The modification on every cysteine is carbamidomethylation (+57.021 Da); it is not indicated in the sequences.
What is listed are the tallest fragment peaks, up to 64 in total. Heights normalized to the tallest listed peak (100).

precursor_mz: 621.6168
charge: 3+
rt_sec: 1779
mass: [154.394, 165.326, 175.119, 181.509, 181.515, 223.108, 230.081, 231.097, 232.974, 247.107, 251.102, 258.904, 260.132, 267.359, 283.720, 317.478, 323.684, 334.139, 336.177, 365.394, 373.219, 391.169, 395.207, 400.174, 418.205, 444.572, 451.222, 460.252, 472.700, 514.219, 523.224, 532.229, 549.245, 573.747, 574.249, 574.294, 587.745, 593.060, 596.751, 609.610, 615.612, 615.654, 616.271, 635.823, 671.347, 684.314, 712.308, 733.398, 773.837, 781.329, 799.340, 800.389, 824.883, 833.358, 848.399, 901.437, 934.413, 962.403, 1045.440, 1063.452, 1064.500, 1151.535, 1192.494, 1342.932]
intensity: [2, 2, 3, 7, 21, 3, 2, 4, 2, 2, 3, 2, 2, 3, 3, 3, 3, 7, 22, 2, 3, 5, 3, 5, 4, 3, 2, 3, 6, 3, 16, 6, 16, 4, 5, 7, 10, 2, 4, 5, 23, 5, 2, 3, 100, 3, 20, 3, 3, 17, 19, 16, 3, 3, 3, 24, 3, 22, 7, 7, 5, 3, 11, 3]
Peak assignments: y1 175.119 | internal YS-CO 223.108 | internal TE 231.097 | internal YS 251.102 | y6²⁺ 336.177 | y3 373.219 | b7-H2O²⁺ 391.169 | b7²⁺ 400.174 | b4 418.205 | y8²⁺ 451.222 | y4 460.252 | b8-H2O²⁺ 472.700 | b9-H2O²⁺ 523.224 | b9²⁺ 532.229 | b5 549.245 | y5 574.294 | b10-H2O²⁺ 587.745 | b10²⁺ 596.751 | parent-H2O³⁺ 615.612 | y6 671.347 | a6 684.314 | b6 712.308 | b7-H2O 781.329 | b7 799.340 | y7 800.389 | y8 901.437 | a8 934.413 | b8 962.403 | b9-H2O 1045.440 | b9 1063.452 | y9 1064.500 | y10 1151.535 | b10 1192.494
What it could be:
1) RSSSMYSYTEPNSPTR (prob. 99%)
Theoretical neutral mass: 1861.8265 Da; Precursor error: +1.1 ppm; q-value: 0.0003; From protein: Uncharacterized protein (CHLRE_13g562250v5, A0A2K3CZ11); Location: 787-802; Organism: Chlamydomonas reinhardtii

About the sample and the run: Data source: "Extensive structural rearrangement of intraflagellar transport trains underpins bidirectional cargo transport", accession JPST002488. Origin (species): Chlamydomonas reinhardtii. Deciliated cilia cross-linked in situ with 1 mM DSSO, acetone precipitated, reduced, alkylated, digested with trypsin/LysC, C18 desalted, fractionated by Superdex 30 size exclusion chromatography; Orbitrap Eclipse LC-MS with FAIMS at several compensation voltages. Sample conditions: strain: CC-4422 (dhc1b-3, mt+); genotype: dhc1b-3 temperature-sensitive dynein-2 heavy chain mutant; material: cilia; treatment: 34 °C for 10 hours, in situ DSSO cross-linking; medium: Tris-acetate-phosphate (TAP); extract: DSSO cross-linked peptides, size exclusion chromatography fraction; fraction: SEC B12. The enzyme used for digestion was trypsin. Data were collected on Orbitrap Eclipse.